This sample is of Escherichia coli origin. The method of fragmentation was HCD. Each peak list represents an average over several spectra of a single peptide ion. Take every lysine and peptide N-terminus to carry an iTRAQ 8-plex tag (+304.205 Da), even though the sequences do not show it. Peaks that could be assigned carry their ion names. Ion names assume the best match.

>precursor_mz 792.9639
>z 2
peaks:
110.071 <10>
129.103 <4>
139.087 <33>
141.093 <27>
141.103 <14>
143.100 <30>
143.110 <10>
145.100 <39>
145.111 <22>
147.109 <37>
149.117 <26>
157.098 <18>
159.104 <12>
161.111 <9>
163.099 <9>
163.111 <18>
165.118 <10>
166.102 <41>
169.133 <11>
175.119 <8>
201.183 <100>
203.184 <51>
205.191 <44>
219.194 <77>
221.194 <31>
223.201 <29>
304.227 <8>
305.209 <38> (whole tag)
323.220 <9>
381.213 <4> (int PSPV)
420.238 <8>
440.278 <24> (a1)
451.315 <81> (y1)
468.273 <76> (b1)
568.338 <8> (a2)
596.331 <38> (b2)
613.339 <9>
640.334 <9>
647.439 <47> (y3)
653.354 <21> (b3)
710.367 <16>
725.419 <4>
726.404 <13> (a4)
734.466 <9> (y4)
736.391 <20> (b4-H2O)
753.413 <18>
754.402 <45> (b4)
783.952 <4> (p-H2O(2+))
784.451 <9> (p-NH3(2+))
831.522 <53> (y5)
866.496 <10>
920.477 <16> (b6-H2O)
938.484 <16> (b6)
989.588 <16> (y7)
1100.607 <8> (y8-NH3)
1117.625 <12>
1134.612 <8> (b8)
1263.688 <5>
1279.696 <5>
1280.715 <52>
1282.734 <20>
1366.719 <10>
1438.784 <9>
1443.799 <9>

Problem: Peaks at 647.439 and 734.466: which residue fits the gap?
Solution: Observed difference: 87.027. Matching residue: serine (S). Residue mass: 87.032.

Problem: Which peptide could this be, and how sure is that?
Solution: YQGTPSPVK - very high, 99%

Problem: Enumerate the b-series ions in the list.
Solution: b1, b2, b3, b4, b6 and b8.

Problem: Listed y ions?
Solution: y1, y3, y4, y5 and y7.

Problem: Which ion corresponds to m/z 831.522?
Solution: m/z 831.522 is due to y5, that is, the last 5 residues (PSPVK), charge 1+.